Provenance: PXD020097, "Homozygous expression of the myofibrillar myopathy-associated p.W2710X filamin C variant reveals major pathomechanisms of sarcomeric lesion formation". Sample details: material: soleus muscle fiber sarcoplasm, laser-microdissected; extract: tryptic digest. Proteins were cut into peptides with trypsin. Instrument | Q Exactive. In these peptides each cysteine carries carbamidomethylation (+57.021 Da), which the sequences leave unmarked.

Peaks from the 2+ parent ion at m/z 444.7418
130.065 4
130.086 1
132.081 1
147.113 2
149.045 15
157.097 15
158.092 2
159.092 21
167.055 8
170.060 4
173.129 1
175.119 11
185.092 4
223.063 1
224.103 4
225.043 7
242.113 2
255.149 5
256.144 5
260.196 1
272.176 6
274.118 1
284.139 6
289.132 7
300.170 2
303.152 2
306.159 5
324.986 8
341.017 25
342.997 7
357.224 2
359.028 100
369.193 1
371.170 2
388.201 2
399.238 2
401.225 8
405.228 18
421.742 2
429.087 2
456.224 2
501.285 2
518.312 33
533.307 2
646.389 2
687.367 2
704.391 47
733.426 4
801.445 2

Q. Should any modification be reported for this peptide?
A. None to report.

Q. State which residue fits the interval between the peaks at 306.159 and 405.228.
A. That is a gap of 99.069, so it matches valine (V) (residue mass 99.068).

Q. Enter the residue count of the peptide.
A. Length: 7 residues.

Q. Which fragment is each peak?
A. y1 at 175.119, y2 at 306.159, y3 at 405.228, y4 at 518.312, y5 at 704.391, y6 at 801.445, y6++ at 401.225, b2 at 185.092, b3 at 371.170, y1-NH3 at 158.092, y2-NH3 at 289.132, y3-NH3 at 388.201, y4-NH3 at 501.285, y5-NH3 at 687.367, a2 at 157.097, int. PW-CO at 256.144, int. WL-CO at 272.176, int. PW at 284.139, int. WL at 300.170, int. WLV at 399.238, W immonium at 159.092

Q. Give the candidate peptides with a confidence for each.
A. SPWLVMR
Posterior probability: 0.99

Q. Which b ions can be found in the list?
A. b2 and b3.

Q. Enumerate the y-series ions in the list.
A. y1, y2, y3, y4, y5 and y6.

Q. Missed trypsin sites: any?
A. The peptide contains none.

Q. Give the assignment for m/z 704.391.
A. The identity of the m/z 704.391 peak is y5: the last 5 residues (WLVMR), charge 1+.